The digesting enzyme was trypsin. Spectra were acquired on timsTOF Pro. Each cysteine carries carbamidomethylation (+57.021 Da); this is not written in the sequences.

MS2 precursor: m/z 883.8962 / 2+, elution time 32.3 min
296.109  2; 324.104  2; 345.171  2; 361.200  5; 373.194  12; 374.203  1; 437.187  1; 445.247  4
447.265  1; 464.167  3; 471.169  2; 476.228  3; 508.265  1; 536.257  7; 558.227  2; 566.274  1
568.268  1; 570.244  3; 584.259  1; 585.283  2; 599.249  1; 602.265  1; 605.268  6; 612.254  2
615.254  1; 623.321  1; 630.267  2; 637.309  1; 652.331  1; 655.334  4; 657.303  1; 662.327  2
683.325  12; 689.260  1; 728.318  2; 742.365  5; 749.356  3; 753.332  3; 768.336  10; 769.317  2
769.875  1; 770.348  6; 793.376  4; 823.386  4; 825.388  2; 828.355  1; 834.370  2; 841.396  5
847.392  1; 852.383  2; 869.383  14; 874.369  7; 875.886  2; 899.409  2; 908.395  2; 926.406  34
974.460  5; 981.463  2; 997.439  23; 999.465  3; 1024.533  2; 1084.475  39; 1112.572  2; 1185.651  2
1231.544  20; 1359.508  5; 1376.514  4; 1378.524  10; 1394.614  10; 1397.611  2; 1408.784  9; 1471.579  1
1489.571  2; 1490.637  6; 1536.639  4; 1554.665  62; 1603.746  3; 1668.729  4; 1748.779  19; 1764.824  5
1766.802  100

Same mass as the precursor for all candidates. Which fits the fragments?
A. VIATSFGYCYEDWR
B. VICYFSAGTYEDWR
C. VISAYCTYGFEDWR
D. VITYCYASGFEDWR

VICYFSAGTYEDWR (B). For the b and y ions, the match counts are 6 for A, 16 for B, 4 for C and 5 for D.

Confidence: 99%
Fragment annotation:
y2: 361.200
y3: 476.228
y4: 605.268
y5: 768.336
y6: 869.383
y7: 926.406
y8: 997.439
y9: 1084.475
y10: 1231.544
y11: 1394.614
y13 2+: 834.370
b3: 373.194
b4: 536.257
b5: 683.325
b7: 841.396
b9: 999.465
y7-H2O: 908.395
y12-H2O: 1536.639
y12-NH3 2+: 769.317
b7-H2O: 823.386
b9-H2O: 981.463
a4: 508.265
a5: 655.334
precursor: 1766.802
int(CY-CO): 296.109
int(CY): 324.104
int(ICY): 437.187
int(CYF): 471.169
int(ICYF): 584.259